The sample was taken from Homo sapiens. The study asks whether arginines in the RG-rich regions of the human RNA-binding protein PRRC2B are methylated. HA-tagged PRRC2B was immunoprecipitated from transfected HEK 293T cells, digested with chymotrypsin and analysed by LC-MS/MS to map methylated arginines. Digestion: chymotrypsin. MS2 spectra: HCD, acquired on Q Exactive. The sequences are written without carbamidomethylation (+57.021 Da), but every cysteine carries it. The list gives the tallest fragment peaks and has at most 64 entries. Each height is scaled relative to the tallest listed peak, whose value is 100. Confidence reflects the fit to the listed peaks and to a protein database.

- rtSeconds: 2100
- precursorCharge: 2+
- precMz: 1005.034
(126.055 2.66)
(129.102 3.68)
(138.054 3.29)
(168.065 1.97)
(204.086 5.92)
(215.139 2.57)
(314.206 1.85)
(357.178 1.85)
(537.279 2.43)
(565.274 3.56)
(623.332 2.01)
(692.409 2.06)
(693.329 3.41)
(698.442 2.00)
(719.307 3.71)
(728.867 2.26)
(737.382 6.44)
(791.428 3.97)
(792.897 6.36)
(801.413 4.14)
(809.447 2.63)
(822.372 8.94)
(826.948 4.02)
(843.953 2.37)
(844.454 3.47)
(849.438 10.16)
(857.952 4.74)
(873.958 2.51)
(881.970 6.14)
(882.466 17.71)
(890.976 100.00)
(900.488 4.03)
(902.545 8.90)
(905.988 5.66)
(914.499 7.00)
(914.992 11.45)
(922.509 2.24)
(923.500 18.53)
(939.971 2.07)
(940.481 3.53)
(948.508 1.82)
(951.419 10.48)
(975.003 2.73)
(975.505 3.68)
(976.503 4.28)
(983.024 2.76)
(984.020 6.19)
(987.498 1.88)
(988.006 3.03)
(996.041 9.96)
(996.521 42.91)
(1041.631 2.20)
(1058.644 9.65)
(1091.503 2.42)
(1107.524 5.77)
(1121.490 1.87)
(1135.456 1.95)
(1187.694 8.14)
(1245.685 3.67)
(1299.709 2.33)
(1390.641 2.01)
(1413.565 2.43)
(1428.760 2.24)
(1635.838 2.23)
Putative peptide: IDQAHQEERPIRQILY (99%)
Modified residues: none
Theoretical neutral mass: 2008.0490 Da
Bonds covered: 13 of 15
From protein: Eukaryotic translation initiation factor 3 subunit K (EIF3K, Q9UBQ5)
Organism: Homo sapiens
Observed mass: 2008.053 Da
Specificity: one end was not made by the enzyme
Ions assigned:
mz,ion
692.41,y5
902.55,y7
1058.64,y8
1187.69,y9
791.43,y12++
826.95,y13++
890.98,y14++
357.18,b3
565.27,b5
693.33,b6
822.37,b7
951.42,b8
1107.52,b9
737.38,b12++
801.41,b13++
857.95,b14++
914.50,b15++
1041.63,y8-NH3
1299.71,y10-NH3
881.97,y14-H2O++
882.47,y14-NH3++
939.97,y15-NH3++
728.87,b12-NH3++
792.90,b13-NH3++
849.44,b14-NH3++
905.99,b15-NH3++
537.28,a5
996.52,precursor-NH3++
940.48,y15-NH3++ isotope